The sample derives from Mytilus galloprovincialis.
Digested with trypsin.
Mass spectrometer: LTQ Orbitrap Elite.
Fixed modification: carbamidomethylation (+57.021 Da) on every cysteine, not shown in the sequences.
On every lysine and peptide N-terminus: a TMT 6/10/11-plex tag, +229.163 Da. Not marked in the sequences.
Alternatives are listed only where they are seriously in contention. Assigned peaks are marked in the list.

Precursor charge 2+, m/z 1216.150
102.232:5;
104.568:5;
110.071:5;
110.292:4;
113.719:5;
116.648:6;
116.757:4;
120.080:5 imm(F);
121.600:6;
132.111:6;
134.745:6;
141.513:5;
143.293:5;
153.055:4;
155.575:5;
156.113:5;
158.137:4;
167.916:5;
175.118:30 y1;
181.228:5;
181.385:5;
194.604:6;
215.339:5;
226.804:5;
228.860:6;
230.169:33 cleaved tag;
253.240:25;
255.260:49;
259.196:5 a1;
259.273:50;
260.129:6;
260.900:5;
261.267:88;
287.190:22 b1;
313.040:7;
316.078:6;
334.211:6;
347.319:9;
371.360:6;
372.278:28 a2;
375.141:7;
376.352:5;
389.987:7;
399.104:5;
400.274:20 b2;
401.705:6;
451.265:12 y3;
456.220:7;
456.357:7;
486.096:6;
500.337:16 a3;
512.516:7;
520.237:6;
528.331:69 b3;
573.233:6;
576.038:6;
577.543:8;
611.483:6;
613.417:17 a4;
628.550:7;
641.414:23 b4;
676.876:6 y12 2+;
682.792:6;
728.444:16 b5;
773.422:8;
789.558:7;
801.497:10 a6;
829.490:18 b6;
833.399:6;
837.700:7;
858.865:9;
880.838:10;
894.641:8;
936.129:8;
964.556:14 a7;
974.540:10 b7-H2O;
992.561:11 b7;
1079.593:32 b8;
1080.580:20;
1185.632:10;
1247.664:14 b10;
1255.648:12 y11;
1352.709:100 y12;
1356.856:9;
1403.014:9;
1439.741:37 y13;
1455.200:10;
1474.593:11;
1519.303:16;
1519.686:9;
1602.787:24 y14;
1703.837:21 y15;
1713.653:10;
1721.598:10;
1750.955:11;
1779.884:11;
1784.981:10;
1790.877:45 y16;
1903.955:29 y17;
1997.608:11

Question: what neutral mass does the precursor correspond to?
2430.285 Da, from (m/z − 1.00728) × 2.

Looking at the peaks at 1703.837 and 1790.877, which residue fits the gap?
Observed difference: 87.040. Matching residue: serine (S). Residue mass: 87.032.

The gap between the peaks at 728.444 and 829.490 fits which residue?
The spacing of 101.046 matches threonine (T), whose residue mass is 101.048.

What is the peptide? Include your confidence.
GLQISTYSPAFGTSLVEYLR
Confidence: 0.90

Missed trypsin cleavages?
Zero missed sites.

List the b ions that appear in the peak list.
b1, b2, b3, b4, b5, b6, b7, b8 and b10.

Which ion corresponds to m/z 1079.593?
Ion: b8. m/z: 1079.593. Corresponds to the first 8 residues (GLQISTYS), charge 1+.